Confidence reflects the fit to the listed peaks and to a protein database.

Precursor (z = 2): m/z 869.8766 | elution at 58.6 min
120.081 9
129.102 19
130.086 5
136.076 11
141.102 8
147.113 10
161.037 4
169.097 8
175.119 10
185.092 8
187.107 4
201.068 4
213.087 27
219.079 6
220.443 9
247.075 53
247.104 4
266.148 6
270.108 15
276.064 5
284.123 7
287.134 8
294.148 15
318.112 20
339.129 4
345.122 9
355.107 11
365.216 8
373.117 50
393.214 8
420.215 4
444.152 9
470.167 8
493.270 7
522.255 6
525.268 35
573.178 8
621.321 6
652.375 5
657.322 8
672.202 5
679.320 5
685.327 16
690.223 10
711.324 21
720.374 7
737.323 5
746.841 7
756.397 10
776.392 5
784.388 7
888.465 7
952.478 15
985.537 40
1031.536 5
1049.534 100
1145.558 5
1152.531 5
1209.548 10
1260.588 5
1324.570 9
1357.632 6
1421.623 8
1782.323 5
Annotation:
- y1, 147.113
- y2, 294.148
- y3, 393.214
- y4, 522.255
- y5, 685.327
- y6, 784.388
- y8, 952.478
- y9, 1049.534
- y9++, 525.268
- y10, 1152.531
- y11, 1209.548
- y12, 1324.570
- y13, 1421.623
- y13++, 711.324
- y14++, 746.841
- b2, 247.075
- b3, 318.112
- b7, 690.223
- y1-H2O, 129.102
- y1-NH3, 130.086
- y5-CH4SO, 621.321
- y9-CH4SO, 985.537
- y9-H2O, 1031.536
- y9-CH4SO++, 493.270
- y11-CH4SO, 1145.558
- y12-CH4SO, 1260.588
- y13-CH4SO++, 679.320
- b7-H2O, 672.202
- a2, 219.079
- int. AP-CO, 141.102
- int. GC, 161.037
- int. AP, 169.097
- int. PD-CO, 185.092
- int. CP, 201.068
- int. PD, 213.087
- int. PPA, 266.148
- int. PDG, 270.108
- int. DGC, 276.064
- int. DAP, 284.123
- int. PPAV, 365.216
- int. PDGC, 373.117
- int. PDGCP, 470.167
- int. PPAVYE, 657.322
- imm Y, 136.076
Interpretation: MDAPDGCPPAVYEVM(ox)K, probability 0.99
Modifications: oxidation on M15
Precursor error: -1.5 ppm
Cleavages seen: 13 of 15
Protein match: Tyrosine-protein kinase CSK (CSK, P41240)
Taxon: Homo sapiens
Observed mass: 1737.739 Da

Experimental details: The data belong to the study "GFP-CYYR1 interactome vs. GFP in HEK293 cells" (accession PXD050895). Taxon: Homo sapiens. Proteolytic enzyme: trypsin. Recorded with HCD fragmentation (instrument: Q Exactive HF-X).